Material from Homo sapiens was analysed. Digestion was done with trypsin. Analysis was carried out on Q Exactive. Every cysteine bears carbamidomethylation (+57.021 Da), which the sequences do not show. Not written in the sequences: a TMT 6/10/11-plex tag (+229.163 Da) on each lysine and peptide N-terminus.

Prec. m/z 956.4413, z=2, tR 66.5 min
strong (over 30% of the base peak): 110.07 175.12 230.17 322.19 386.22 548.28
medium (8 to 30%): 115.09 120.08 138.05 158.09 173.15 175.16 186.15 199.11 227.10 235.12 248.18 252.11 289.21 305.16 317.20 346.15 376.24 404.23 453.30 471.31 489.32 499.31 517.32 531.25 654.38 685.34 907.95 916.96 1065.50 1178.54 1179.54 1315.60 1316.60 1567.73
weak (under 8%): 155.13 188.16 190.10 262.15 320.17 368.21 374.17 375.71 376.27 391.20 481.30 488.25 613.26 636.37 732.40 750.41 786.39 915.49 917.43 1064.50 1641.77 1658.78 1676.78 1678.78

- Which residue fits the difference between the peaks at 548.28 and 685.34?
  The observed gap, 137.06, agrees with the residue mass of histidine (H), 137.06.

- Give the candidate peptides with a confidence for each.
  {"SS[+79.9663]IHNFMTHPEFR": "98%"}

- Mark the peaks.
    230.17 tag ion
  110.07 immonium H
  386.22 b2-H3PO4
  322.19 y2
  548.28 y4
  175.12 y1
  317.20 b1
  531.25 y4-NH3
  227.10 int(PE)
  685.34 y5
  289.21 a1
  499.31 b3-H3PO4
  305.16 y2-NH3
  158.09 y1-NH3
  199.11 int(PE-CO)
  120.08 immonium F
  1178.54 y9
  235.12 int(HP)
  1315.60 y10
  252.11 int(HN)
  786.39 y6
  1064.50 y8
  636.37 b4-H3PO4
  374.17 int(PEF)
  917.43 y7
  750.41 b5-H3PO4

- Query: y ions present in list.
  y1, y2, y4, y5, y6, y7, y8, y9 and y10.